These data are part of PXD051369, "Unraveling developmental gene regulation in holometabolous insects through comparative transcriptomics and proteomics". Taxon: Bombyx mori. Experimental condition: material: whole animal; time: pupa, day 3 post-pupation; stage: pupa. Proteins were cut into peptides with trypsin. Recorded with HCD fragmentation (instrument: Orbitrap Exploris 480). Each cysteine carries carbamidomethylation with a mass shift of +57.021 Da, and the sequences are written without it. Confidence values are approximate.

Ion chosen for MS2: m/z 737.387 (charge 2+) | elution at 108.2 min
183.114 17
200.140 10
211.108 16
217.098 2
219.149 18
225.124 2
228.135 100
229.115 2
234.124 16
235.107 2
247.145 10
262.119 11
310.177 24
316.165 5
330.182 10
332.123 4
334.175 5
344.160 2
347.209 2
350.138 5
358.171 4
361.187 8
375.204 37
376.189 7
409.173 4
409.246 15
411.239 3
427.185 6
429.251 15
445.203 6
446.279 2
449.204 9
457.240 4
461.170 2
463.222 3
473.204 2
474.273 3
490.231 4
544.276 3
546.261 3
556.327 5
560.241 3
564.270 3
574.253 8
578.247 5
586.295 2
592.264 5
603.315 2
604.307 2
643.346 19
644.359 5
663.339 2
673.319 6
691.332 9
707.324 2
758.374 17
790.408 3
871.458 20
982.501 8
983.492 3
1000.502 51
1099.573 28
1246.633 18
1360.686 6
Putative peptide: INFVEIDSFVYK (99%)
Monoisotopic mass: 1472.7551 Da
Bond coverage: 9 of 11
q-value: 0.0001
Protein match: Uncharacterized protein (A0A8R2AQY1)
Location: 545-556
Protein's organism: Bombyx mori
Measured neutral mass: 1472.759 Da
Order taken from the database: S8-F9, Y11-K12
Marked peaks:
y2 +YK 310.177
y3 +V 409.246
y5 +SF 643.346
y6 +D 758.374
y7 +I 871.458
y8 +E 1000.502
y9 +V 1099.573
y10 +F 1246.633
y11 +N 1360.686
b2 +IN 228.135
b3 +F 375.204
b4 +V 474.273
b5 +E 603.315
b2-17 211.108
a2 200.140
a3 347.209
a4 446.279
int SF-18 217.098
int FV-28 219.149
int NF-28 234.124
int SF 235.107
int FV 247.145
int NF 262.119
int SFV-18 316.165
int DSF-18 332.123
int SFV 334.175
int DSF 350.138
int NFV 361.187
int FVE 376.189
int DSFV 449.204
int IDSF 463.222
int NFVE 490.231